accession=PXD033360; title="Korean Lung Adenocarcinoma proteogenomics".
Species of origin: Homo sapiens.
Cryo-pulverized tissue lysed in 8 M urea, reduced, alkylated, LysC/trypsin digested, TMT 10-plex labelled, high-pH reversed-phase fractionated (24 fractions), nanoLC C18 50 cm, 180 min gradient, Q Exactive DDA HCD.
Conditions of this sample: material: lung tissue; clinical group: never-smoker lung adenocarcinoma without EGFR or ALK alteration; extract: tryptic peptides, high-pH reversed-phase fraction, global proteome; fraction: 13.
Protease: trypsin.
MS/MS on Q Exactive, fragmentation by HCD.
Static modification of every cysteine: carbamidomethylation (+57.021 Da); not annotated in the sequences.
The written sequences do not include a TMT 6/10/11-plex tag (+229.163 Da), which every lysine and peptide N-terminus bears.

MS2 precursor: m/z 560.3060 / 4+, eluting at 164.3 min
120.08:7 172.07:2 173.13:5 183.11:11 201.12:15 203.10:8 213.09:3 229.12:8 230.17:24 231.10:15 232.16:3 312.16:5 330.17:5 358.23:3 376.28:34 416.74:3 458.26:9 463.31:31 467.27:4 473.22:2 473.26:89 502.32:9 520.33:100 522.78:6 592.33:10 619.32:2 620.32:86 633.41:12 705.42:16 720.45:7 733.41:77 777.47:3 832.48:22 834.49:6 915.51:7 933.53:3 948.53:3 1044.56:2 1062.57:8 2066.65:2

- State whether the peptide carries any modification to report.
  No, none to report.

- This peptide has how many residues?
  Number of residues: 18.

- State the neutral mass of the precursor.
  With 1.00728 as the proton mass, (m/z − 1.00728) × 4 = 2237.195 Da.

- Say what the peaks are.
  376.28 y1 +K
463.31 y2 +S
232.16 y2²⁺
520.33 y3 +G
633.41 y4 +L
720.45 y5 +S
777.47 y6 +G
834.49 y7 +G
948.53 y8 +N
358.23 b2 +GA
473.26 b3 +D
620.32 b4 +F
733.41 b5 +L
832.48 b6 +V
933.53 b7 +T
1062.57 b8 +E
502.32 y3-H2O
915.51 b7-H2O
1044.56 b8-H2O
592.33 a4
705.42 a5
172.07 int NG
173.13 int VT-CO
183.11 int VT-H2O
201.12 int VT
203.10 int TE-CO
213.09 int TE-H2O
229.12 int EV
231.10 int TE
312.16 int VTE-H2O
330.17 int VTE
120.08 F immonium
230.17 cleaved tag

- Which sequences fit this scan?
  1. GADFLVTEVENGGSLGSK: almost certain, 99%

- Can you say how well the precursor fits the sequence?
  m/z calculated: 560.3059. Resulting error: +0.2 ppm.

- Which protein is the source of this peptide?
  Pyruvate kinase PKM (PKM, P14618), residues 189 to 206.

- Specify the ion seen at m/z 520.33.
  m/z 520.33 is labelled y3, which refers to the last 3 residues (GSK), charge 1+.